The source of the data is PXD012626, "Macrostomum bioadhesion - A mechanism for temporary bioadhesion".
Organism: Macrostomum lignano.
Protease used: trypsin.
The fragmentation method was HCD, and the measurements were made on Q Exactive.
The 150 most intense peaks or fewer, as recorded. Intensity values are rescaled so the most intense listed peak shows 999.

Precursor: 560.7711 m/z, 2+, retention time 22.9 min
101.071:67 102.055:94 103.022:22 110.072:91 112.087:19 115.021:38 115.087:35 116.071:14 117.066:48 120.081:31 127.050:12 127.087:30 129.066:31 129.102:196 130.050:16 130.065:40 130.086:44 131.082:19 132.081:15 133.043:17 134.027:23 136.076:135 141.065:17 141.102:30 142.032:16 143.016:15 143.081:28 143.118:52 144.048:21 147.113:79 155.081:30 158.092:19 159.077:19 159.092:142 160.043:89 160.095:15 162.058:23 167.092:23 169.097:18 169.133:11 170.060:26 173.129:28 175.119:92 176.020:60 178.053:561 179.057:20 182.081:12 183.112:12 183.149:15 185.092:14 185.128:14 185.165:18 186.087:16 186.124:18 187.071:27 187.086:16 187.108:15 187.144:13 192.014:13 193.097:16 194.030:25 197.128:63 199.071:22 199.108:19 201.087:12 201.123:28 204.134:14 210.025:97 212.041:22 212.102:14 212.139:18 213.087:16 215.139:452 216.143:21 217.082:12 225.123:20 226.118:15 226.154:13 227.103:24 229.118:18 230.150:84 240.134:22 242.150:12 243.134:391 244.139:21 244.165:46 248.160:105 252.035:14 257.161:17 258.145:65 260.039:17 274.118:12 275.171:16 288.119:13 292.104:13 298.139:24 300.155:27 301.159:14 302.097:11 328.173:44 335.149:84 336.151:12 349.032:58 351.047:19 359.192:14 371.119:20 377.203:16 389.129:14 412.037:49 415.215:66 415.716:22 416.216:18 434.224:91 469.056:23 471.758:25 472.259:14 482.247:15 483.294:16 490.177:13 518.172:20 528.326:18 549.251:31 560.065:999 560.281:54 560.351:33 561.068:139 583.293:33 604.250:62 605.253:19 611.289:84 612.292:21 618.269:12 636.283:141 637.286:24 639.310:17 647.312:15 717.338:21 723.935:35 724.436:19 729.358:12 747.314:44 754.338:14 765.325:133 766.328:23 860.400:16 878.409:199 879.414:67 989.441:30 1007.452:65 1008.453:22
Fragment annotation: 102.055 is imm E, 129.102 is y1-H2O, 130.086 is y1-NH3, 147.113 is y1, 215.139 is a2, 216.143 is a2 isotope, 225.123 is b2-H2O, 230.150 is y2-H2O, 243.134 is b2, 244.139 is b2 isotope, 248.160 is y2, 288.119 is internal GET, 302.097 is internal DGE, 359.192 is y3-H2O, 377.203 is y3, 389.129 is internal ESDG, 416.216 is y4-H2O, 434.224 is y4, 549.251 is y5, 618.269 is y6-H2O, 636.283 is y6, 637.286 is y6 isotope, 747.314 is y7-H2O, 765.325 is y7, 766.328 is y7 isotope, 860.400 is y8-H2O, 878.409 is y8, 879.414 is y8 isotope, 989.441 is y9-H2O, 1007.452 is y9, 1008.453 is y9 isotope
Sequence: IEIESDGETK (secure, 99%)
Modifications: none | Elemental formula: C46H77N11O21 | Calculated monoisotopic mass: 1119.5295 Da | Matched intensity: 33% | Cleavages seen: 9 of 9 | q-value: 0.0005 | Measured neutral mass: 1119.528 Da